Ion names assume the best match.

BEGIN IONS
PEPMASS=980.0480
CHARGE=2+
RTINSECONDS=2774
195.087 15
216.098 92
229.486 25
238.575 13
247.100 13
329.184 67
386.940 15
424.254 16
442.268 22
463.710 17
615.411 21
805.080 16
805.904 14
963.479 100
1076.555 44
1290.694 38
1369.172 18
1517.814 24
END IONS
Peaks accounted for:
y8: 963.48
y9 +I: 1076.56
y11 +TI: 1290.69
y13 +NI: 1517.81
b2 +TN: 216.10
b3 +L: 329.18
b4 +I: 442.27
b4-H2O: 424.25
Putative peptide: TNLINITIIPEFLNSEK
Conf.: 90%
Mods: none | Elemental formula: C89H147N21O28 | Mass error: +4.6 ppm | Share of listed intensity explained: 71% | Cleavages seen: 6 of 16 | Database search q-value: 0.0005 | Precursor neutral mass: 1958.081 Da

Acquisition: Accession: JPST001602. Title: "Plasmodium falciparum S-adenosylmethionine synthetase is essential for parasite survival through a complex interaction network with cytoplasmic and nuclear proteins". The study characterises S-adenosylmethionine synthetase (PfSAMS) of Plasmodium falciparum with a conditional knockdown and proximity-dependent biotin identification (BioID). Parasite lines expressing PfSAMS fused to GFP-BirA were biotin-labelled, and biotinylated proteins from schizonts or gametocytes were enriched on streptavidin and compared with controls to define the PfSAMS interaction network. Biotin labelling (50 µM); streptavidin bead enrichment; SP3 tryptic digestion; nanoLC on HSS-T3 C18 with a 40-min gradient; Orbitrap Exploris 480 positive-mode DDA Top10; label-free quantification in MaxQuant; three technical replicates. Conditions of this sample: organism: Plasmodium falciparum; strain: NF54; extract: streptavidin pull-down of biotinylated proteins; method: nanoLC-MS/MS Orbitrap Exploris 480 DDA positive mode. Proteolysis was carried out with trypsin. MS/MS fragmentation: HCD.